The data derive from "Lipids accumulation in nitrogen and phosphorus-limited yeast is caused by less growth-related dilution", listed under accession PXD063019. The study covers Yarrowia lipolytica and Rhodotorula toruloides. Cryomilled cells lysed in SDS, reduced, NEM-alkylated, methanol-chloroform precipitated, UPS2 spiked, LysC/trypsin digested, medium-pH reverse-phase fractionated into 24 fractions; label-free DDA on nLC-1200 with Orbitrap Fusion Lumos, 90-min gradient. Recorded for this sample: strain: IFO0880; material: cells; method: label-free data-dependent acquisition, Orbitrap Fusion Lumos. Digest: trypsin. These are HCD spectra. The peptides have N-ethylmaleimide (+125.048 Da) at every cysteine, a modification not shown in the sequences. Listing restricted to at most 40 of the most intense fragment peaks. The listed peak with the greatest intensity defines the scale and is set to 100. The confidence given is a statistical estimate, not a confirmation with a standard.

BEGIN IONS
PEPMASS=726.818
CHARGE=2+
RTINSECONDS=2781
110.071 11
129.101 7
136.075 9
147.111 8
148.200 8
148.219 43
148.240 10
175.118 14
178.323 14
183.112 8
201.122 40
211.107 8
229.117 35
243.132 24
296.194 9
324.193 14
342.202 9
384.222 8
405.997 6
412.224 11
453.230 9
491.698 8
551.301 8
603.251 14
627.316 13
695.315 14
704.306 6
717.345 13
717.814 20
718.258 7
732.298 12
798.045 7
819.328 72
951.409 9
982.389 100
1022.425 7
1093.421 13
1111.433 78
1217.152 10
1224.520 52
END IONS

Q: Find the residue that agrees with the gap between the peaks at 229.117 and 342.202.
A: The gap amounts to 113.085; the matching residue is leucine or isoleucine (L/I) at residue mass 113.084.

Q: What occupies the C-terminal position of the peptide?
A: Arginine, symbol R.

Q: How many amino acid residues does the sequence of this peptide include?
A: 11 residues.

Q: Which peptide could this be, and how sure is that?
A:
#1 EVIEYSEACER | almost certain

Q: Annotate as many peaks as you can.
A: 136.075 imm Y | 175.118 y1 | 201.122 a2 | 211.107 b2-18 | 229.117 b2 | 243.132 internal IE | 324.193 b3-18 | 342.202 b3 | 453.230 b4-18 | 491.698 y7(2+) | 603.251 y4 | 717.814 precursor-18(2+) | 732.298 y5 | 819.328 y6 | 982.389 y7 | 1093.421 y8-18 | 1111.433 y8 | 1224.520 y9

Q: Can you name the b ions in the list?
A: b2 and b3.

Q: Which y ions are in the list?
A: y1, y4, y5, y6, y7, y8 and y9.

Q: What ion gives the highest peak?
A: At m/z 982.389: y7, corresponding to the last 7 residues (YSEACER), charge 1+.

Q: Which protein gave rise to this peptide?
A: RHTO0S12e04808g1_1 (RHTO0S_12e04808g, A0A061B969, Rhodotorula toruloides), residues 1755 to 1765 (not unique: other genes encoding it, 2).